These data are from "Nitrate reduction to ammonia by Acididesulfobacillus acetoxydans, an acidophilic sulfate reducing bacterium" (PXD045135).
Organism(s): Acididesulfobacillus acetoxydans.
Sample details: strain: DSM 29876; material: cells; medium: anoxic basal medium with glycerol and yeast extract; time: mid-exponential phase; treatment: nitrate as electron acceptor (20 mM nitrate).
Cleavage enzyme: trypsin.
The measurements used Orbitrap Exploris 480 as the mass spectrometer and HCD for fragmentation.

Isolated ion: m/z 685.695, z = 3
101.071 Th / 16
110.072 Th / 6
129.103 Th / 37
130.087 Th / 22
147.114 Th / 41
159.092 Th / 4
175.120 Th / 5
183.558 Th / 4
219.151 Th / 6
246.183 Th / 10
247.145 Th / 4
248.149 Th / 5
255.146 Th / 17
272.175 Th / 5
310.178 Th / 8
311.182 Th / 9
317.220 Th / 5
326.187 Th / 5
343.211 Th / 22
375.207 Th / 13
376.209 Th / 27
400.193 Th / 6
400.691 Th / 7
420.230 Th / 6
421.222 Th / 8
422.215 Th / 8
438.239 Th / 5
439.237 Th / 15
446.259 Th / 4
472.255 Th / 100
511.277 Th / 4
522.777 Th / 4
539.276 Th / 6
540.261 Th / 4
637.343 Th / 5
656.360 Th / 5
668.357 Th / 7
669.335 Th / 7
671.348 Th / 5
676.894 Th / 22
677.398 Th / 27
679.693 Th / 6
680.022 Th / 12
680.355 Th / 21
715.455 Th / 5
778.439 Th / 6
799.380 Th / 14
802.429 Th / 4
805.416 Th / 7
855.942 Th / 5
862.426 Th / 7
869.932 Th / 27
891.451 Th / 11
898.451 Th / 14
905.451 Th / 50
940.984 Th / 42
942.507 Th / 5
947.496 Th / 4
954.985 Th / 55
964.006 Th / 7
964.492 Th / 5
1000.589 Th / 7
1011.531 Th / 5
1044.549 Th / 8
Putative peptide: AGGERAQEVLNQAREEAVK
Chance of being right: 99%
Modified residues: none | Elemental formula: C84H143N29O31 | Calculated monoisotopic mass: 2054.0505 Da | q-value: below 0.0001 | From protein: ATP synthase subunit b (atpF, A0A8S0X330) | Protein's organism: Acididesulfobacillus acetoxydans
Ions assigned:
954.985,b(18)^2
905.451,b(17)^2
147.114,y(1)
129.103,y(1)-18
869.932,b(16)^2
130.087,y(1)-17
680.355,p-17^3 M+1
101.071,a(2)
799.380,b(8)
898.451,b(9)
680.022,p-17^3
246.183,y(2)
1044.549,y(9)
964.006,y(17)^2
805.416,b(15)^2
679.693,p-18^3
400.193,b(8)^2
317.220,y(3)
1011.531,b(10)
446.259,y(4)
522.777,y(9)^2